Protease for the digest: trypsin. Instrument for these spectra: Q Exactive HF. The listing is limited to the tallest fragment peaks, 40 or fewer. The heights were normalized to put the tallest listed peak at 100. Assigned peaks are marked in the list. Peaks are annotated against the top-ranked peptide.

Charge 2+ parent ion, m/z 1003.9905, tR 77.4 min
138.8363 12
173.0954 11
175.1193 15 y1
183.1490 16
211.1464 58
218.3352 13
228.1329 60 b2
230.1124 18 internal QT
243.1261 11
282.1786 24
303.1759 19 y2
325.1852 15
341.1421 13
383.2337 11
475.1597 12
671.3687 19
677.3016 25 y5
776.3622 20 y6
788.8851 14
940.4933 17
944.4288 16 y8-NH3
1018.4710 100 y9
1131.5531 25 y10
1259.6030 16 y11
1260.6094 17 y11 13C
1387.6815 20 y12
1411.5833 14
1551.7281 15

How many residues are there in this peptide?
18 residues in total.

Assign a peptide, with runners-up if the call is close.
1. VQTGAYQQIGNAVNMEQR (0.99)

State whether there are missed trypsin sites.
No missed sites.